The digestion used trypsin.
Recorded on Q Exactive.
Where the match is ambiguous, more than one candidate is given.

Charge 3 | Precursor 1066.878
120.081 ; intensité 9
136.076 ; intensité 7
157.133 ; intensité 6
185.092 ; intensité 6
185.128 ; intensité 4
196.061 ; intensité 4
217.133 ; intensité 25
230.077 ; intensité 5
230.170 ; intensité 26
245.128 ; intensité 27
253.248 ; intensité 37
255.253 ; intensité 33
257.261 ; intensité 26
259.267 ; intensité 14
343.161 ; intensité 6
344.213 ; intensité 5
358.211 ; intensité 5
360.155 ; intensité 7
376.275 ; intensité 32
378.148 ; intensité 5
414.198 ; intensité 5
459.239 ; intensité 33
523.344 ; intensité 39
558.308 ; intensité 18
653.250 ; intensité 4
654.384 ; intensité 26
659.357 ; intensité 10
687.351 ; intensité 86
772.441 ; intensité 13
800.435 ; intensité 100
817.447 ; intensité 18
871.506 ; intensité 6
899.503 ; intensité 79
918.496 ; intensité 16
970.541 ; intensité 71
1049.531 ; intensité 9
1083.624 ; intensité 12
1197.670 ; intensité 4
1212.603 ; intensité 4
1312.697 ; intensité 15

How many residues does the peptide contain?
Residue count: 23.

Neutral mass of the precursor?
The value is 3197.612 Da, the product of (m/z − 1.00728) and 3.

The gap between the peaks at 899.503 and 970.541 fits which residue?
Observed 71.038, residue mass 71.037, matched to alanine (A).

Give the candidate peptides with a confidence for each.
(tmt)-NDVELVAINDPFITTDYMTYMFK(tmt), 0.99

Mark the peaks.
376.28 -> y1, 523.34 -> y2, 654.38 -> y3, 817.45 -> y4, 918.50 -> y5, 1049.53 -> y6, 1212.60 -> y7, 344.21 -> b1, 459.24 -> b2, 558.31 -> b3, 687.35 -> b4, 800.44 -> b5, 899.50 -> b6, 970.54 -> b7, 1083.62 -> b8, 1197.67 -> b9, 1312.70 -> b10, 659.36 -> a4, 772.44 -> a5, 871.51 -> a6, 157.13 -> internal AI-CO, 185.13 -> internal AI, 217.13 -> internal PF-CO, 230.08 -> internal ND, 245.13 -> internal PF, 343.16 -> internal IND, 358.21 -> internal PFI, 360.16 -> internal DPF, 414.20 -> internal AIND, 120.08 -> F immonium, 136.08 -> Y immonium, 230.17 -> tag ion